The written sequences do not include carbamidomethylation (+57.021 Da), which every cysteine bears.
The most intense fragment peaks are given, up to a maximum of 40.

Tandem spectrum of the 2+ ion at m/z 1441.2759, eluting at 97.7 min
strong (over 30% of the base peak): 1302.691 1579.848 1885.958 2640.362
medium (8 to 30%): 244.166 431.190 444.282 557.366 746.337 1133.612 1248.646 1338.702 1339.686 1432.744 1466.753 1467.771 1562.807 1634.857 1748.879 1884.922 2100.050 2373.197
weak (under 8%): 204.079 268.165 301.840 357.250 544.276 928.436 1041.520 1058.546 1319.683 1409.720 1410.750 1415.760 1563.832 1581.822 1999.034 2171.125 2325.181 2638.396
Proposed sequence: GLAPAVTTATLHDAFIPFGEISDISLPK (prob. 0.99)
Elemental formula: C133H209N31O40
Calculated mass: 2880.5273 Da
Matched intensity: 79%
Bonds covered: 16 of 27
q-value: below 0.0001
Protein's organism: Sordaria macrospora
Measured neutral mass: 2880.537 Da
Order not fixed by the main ion series: G1-A3, P4-V6, P17-F18, G19-D23, P27-K28
Ions assigned:
244.166: y2
357.250: y3
444.282: y4
557.366: y5
1058.546: y10
1302.691: y12
1415.760: y13
1562.807: y14
1748.879: y16
1885.958: y17
1999.034: y18
2100.050: y19
2171.125: y20
2373.197: y22
2640.362: y25
1133.612: b12
1248.646: b13
1319.683: b14
1466.753: b15
1579.848: b16
2325.181: b23
2638.396: b26
1041.520: y10-NH3
1432.744: prec-NH3(2+)
268.165: int(PAV)
431.190: int(PFGE)
544.276: int(PFGEI)

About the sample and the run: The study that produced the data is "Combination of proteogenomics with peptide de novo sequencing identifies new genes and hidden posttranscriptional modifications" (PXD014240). Organism: Sordaria macrospora. Sample details: strain: R19027 (wild type); genotype: wild type; genome: PRJNA391581; material: mycelium; time: 7 days; medium: BMM liquid medium; method: trypsin digestion, pH 8. The digestion used trypsin.